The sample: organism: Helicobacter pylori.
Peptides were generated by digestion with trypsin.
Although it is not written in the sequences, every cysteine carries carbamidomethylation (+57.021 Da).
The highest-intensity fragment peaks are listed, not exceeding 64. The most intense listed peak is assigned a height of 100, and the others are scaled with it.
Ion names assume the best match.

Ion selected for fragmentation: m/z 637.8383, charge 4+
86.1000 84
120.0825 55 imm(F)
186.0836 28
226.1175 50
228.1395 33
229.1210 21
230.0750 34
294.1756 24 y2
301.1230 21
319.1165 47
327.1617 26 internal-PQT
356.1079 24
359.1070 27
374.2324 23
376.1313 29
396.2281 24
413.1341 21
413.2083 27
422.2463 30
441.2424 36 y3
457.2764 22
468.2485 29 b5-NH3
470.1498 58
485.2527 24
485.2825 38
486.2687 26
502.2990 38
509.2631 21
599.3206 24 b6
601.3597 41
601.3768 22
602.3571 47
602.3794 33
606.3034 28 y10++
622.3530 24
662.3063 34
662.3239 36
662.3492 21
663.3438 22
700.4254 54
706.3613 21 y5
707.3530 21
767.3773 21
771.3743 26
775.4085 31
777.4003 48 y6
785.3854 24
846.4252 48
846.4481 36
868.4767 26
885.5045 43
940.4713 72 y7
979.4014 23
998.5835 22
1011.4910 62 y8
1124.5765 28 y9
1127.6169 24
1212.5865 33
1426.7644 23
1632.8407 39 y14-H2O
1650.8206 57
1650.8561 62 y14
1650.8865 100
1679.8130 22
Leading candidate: GSLNINVSLPQTLSLAYAHQFFK
Posterior probability: 0.90
PTMs: none
Chemical formula: C118H182N30O33
Precursor error: -9.6 ppm
Matched intensity: 25%
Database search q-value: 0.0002
Observed mass: 2547.324 Da
Order not fixed by the main ion series: G1-N6, V7-L9, P10-L13, H19-Q20, F22-K23